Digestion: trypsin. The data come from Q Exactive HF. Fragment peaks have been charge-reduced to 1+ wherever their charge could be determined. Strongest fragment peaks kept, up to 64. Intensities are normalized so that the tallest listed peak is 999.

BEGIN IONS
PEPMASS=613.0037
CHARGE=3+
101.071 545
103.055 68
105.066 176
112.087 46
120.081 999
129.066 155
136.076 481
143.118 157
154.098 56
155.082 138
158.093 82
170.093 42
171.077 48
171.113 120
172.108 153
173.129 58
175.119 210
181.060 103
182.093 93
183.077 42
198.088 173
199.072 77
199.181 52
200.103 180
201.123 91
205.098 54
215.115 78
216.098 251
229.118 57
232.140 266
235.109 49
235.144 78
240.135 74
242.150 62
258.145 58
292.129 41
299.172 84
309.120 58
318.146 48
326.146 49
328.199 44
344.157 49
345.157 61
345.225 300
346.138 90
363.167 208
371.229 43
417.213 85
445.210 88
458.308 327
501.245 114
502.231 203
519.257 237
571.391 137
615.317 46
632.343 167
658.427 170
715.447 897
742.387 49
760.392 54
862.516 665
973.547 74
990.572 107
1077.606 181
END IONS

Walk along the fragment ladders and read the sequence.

The precursor m/z of 613.0037 at charge 3+ translates to a neutral mass of 1835.989 Da.

y series, reading in from the C-terminus, initial value water plus a proton (19.018):
y1 175.119: +156.101 = R
y2 232.140: +57.021 = G
y3 345.225: +113.085 = L/I
y4 458.308: +113.083 = L/I
y5 571.391: +113.083 = L/I
y6 658.427: +87.036 = S
y7 715.447: +57.020 = G
y8 862.516: +147.069 = F
y9 990.572: +128.056 = Q
y10 1077.606: +87.034 = S
From the last y ion up to MH+: 759.39 = a stretch that the mass alone does not identify

In the b series, reading runs from the N-terminus and begins at a proton (1.007):
b2 200.103: +199.096 = a gap, perhaps A + Q
b3 363.167: +163.064 = Y
b(n) 519.257: +156.090 = a gap, perhaps R, or G + V
b(n) 632.343: +113.086 = L/I
b(n) 760.392: +128.049 = Q

Putting the steps together: <199.096>Y<156.090>LQSQFGSLLLGR. This is not a full sequence. L is written for L/I.

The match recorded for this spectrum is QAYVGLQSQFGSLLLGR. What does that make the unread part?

QA accounts for the 199.096 gap (calc. 199.096).
VG accounts for the 156.090 gap (calc. 156.090).
Peptide mass: 1835.989 Da (calculated).

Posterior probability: 0.99
Matched peaks:
| m/z | ion |
|---|---|
| 101.071 | a1 |
| 112.087 | imm. R-NH3 |
| 120.081 | imm. F |
| 136.076 | imm. Y |
| 143.118 | internal GL-CO |
| 158.093 | y1-NH3 |
| 171.113 | internal GL |
| 172.108 | a2 |
| 173.129 | internal SL-CO |
| 175.119 | y1 |
| 182.093 | b2-H2O |
| 183.077 | b2-NH3 |
| 198.088 | internal QS-H2O |
| 200.103 | b2 |
| 201.123 | internal SL |
| 205.098 | internal FG |
| 215.115 | y2-NH3 |
| 216.098 | internal QS |
| 232.140 | y2 |
| 235.109 | internal AY |
| 240.135 | internal GSL-H2O |
| 242.150 | internal LQ |
| 258.145 | internal GSL |
| 292.129 | internal FGS |
| 299.172 | internal GLQ |
| 326.146 | internal QSQ-H2O |
| 328.199 | y3-NH3 |
| 344.157 | internal QSQ |
| 345.157 | b3-H2O |
| 345.225 | y3 |
| 346.138 | b3-NH3 |
| 363.167 | b3 |
| 371.229 | internal GSLL |
| 445.210 | b4-NH3 |
| 458.308 | y4 |
| 501.245 | b5-H2O |
| 502.231 | b5-NH3 |
| 519.257 | b5 |
| 571.391 | y5 |
| 615.317 | b6-NH3 |
| 632.343 | b6 |
| 658.427 | y6 |
| 715.447 | y7 |
| 742.387 | b7-H2O |
| 760.392 | b7 |
| 862.516 | y8 |
| 973.547 | y9-NH3 |
| 990.572 | y9 |
| 1077.606 | y10 |